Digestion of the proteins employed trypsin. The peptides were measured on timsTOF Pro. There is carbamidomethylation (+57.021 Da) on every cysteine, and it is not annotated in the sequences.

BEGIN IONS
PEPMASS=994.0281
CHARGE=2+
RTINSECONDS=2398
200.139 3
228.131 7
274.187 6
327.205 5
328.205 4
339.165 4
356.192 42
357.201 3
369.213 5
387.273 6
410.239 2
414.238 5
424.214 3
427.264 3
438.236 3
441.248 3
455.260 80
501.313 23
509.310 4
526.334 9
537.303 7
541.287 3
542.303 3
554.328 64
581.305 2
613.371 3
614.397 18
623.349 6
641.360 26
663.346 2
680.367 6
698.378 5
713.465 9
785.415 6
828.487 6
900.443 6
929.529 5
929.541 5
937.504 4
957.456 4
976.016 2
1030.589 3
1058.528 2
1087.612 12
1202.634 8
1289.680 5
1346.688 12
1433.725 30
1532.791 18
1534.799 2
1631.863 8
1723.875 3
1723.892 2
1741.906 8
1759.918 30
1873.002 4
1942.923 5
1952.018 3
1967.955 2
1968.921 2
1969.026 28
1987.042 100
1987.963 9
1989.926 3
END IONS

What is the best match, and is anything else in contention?
NIQVVSGSDGTTDVLNIVR
Match probability: 99%

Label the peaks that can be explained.
* 274.19 = y2
* 387.27 = y3
* 501.31 = y4
* 614.40 = y5
* 713.47 = y6
* 828.49 = y7
* 929.54 = y8
* 1030.59 = y9
* 1087.61 = y10
* 1202.63 = y11
* 1289.68 = y12
* 1346.69 = y13
* 1433.73 = y14
* 1532.79 = y15
* 1631.86 = y16
* 1759.92 = y17
* 1873.00 = y18
* 228.13 = b2
* 356.19 = b3
* 455.26 = b4
* 554.33 = b5
* 641.36 = b6
* 698.38 = b7
* 785.42 = b8
* 900.44 = b9
* 957.46 = b10
* 1741.91 = y17-H2O
* 339.17 = b3-NH3
* 438.24 = b4-NH3
* 537.30 = b5-NH3
* 623.35 = b6-H2O
* 680.37 = b7-H2O
* 200.14 = a2
* 427.26 = a4
* 526.33 = a5
* 1987.04 = prec

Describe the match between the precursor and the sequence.
The theoretical value, m/z 994.0264, yields a relative error of +1.7 ppm.

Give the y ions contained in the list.
y2, y3, y4, y5, y6, y7, y8, y9, y10, y11, y12, y13, y14, y15, y16, y17 and y18.

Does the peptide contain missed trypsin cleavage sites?
Count: 0.